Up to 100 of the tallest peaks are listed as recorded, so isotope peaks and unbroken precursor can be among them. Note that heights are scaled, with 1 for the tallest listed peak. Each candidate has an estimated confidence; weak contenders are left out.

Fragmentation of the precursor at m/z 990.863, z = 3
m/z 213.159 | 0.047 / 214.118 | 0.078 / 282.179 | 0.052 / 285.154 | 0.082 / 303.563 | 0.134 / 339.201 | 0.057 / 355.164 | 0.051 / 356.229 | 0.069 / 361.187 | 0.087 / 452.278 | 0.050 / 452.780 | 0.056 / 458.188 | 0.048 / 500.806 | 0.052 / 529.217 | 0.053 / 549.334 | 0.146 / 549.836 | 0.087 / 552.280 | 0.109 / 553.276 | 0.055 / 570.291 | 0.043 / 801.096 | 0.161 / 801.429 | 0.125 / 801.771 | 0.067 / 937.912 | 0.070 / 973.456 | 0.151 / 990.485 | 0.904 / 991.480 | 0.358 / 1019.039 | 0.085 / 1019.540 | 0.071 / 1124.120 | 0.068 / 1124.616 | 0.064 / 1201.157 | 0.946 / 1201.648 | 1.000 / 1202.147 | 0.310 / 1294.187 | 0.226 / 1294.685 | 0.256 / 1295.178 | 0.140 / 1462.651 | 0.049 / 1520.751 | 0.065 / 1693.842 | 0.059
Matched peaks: y8^2+ = 452.278 | y9^2+ +P = 500.806 | y10^2+ +P = 549.334 | y22^2+ = 1019.039 | y24^2+ +PL = 1124.120 | y26^2+ +PG = 1201.157 | y28^2+ +GE = 1294.187 | b4 = 285.154 | b7 +VGE = 570.291 | b7-18 = 552.280 | internal-GVG = 214.118 | y8^2+ 13C = 452.780 | y10^2+ 13C = 549.836 | y22^2+ 13C = 1019.540 | y24^2+ 13C = 1124.616 | y26^2+ 13C = 1201.648 | y26^2+ 13C2 = 1202.147 | y28^2+ 13C = 1294.685 | y28^2+ 13C2 = 1295.178
Leading candidate: GGLGVGEPGPLGGGGAGGPQMGLPPPPPALRPR
Confidence in the match: 0.90
Mods: none
Theoretical neutral mass: 2969.5658 Da
Intensity explained: 59%
Backbone bonds with an ion: 8 of 32
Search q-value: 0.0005
Source protein: GIPC PDZ domain containing family member 1 (GIPC1, E1BJQ7)

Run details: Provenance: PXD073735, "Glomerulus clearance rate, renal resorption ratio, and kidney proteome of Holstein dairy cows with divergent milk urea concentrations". Sample source (organism): Bos taurus. The sample: strain: German Holstein; material: kidney cortex and medulla; medium: total mixed ration, 15% crude protein. Cleaved with trypsin. Source instrument: Q Exactive HF.